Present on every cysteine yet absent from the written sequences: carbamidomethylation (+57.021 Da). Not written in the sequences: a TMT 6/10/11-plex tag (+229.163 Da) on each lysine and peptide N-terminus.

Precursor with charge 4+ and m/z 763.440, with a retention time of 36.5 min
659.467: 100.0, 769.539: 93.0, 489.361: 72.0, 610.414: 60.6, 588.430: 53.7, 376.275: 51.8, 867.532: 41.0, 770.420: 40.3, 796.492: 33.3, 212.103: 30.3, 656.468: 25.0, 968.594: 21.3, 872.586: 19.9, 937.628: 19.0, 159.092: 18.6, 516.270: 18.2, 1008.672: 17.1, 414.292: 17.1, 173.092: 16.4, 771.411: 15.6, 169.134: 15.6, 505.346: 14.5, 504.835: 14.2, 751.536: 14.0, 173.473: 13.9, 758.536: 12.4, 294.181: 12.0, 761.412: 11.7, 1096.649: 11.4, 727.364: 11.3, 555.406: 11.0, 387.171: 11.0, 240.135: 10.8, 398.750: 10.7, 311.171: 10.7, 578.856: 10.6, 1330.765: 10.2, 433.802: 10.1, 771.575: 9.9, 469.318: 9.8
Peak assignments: 659.47 (y4); 489.36 (y2); 610.41 (b4); 588.43 (y3); 376.28 (y1); 867.53 (b6); 796.49 (b5); 872.59 (y6); 159.09 (immonium W); 414.29 (b2); 173.09 (AT internal); 758.54 (y5); 1096.65 (b8); 311.17 (PVN internal)
Candidate sequences:
  IAPVWATQTDNLIDASGPVNVAVLK - very strong
Mods: only the fixed ones; Intensity explained: 52%; Bond coverage: 11 of 24; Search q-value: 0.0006; Cleavage: one end was not made by the enzyme

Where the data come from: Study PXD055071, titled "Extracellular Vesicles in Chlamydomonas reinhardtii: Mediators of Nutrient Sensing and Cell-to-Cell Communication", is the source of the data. Species sampled: Chlamydomonas reinhardtii. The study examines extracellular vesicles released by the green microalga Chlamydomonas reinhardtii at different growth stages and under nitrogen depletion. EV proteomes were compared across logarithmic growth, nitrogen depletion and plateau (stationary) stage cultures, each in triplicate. Recorded for this sample: material: extracellular vesicles from culture medium. Proteolysis: trypsin. The instrument was Orbitrap Fusion, and the fragmentation method was HCD.